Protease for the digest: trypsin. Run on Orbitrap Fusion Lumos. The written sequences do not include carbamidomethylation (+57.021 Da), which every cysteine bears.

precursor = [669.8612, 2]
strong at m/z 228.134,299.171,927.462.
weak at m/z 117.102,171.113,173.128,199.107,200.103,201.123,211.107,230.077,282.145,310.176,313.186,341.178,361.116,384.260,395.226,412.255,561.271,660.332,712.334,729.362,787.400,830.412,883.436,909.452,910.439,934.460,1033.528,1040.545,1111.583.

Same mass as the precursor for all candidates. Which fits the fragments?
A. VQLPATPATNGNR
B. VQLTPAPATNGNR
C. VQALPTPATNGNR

C, sequence VQALPTPATNGNR. In terms of matched b and y ions, the counts are 5 for A, 4 for B and 9 for C.

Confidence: 0.99
Peak assignments: 561.271 [y5]; 729.362 [y7]; 830.412 [y8]; 927.462 [y9]; 1040.545 [y10]; 1111.583 [y11]; 228.134 [b2]; 299.171 [b3]; 412.255 [b4]; 712.334 [y7-NH3]; 909.452 [y9-H2O]; 910.439 [y9-NH3]; 211.107 [b2-NH3]; 282.145 [b3-NH3]; 395.226 [b4-NH3]; 1033.528 [b11-NH3]; 384.260 [a4]; 171.113 [internal PT-CO]; 199.107 [internal PT]; 200.103 [internal QA]; 313.186 [internal QAL]